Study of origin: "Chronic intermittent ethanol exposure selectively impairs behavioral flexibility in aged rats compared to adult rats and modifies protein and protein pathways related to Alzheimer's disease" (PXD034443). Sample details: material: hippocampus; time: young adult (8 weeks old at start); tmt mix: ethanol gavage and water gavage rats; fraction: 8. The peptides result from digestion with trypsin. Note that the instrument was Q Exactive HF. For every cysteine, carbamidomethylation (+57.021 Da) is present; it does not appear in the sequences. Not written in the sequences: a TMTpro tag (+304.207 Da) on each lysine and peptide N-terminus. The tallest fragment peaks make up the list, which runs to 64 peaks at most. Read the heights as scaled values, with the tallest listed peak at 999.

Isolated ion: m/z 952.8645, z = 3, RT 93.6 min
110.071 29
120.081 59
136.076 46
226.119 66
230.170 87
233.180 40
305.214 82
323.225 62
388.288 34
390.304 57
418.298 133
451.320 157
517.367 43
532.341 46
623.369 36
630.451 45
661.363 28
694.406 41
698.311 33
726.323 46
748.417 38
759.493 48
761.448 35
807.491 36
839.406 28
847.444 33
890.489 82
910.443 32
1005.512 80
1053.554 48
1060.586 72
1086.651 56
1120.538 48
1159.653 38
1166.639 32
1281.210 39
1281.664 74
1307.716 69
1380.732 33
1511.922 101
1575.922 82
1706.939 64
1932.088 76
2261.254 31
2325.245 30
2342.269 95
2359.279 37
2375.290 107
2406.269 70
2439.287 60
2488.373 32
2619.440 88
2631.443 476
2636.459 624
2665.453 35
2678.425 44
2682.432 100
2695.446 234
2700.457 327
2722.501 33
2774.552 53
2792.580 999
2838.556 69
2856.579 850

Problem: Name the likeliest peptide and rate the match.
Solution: INTQEYLDVLGRPM[+15.9949]VLAGDK - secure, 99%

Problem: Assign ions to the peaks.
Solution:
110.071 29 unknown
120.081 59 unknown
136.076 46 Imm-Y
226.119 66 unknown
230.170 87 unknown
233.180 40 unknown
305.214 82 intact tag
323.225 62 unknown
388.288 34 unknown
390.304 57 a(1)
418.298 133 b(1)
451.320 157 y(1)
517.367 43 unknown
532.341 46 b(2)
623.369 36 y(3)
630.451 45 unknown
661.363 28 unknown
694.406 41 y(4)
698.311 33 unknown
726.323 46 unknown
748.417 38 unknown
759.493 48 unknown
761.448 35 b(4)
807.491 36 y(5)
839.406 28 unknown
847.444 33 unknown
890.489 82 b(5)
910.443 32 unknown
1005.512 80 unknown
1053.554 48 b(6)
1060.586 72 unknown
1086.651 56 y(8)-CH4SO
1120.538 48 unknown
1159.653 38 unknown
1166.639 32 b(7)
1281.210 39 unknown
1281.664 74 b(8)
1307.716 69 unknown
1380.732 33 b(9)
1511.922 101 y(12)-CH4SO
1575.922 82 y(12)
1706.939 64 b(12)
1932.088 76 unknown
2261.254 31 y(18)-CH4SO
2325.245 30 y(18)
2342.269 95 b(19)-CH4SO
2359.279 37 unknown
2375.290 107 y(19)-CH4SO
2406.269 70 b(19)
2439.287 60 y(19)
2488.373 32 unknown
2619.440 88 unknown
2631.443 476 unknown
2636.459 624 unknown
2665.453 35 unknown
2678.425 44 unknown
2682.432 100 unknown
2695.446 234 unknown
2700.457 327 unknown
2722.501 33 unknown
2774.552 53 unknown
2792.580 999 unknown
2838.556 69 unknown
2856.579 850 p

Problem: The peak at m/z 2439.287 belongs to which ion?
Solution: The ion y(19) gives the peak at m/z 2439.287; it corresponds to the last 19 residues (NTQEYLDVLGRPMVLAGDK), charge 1+.

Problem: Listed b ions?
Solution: b1, b2, b4, b5, b6, b7, b8, b9, b12 and b19.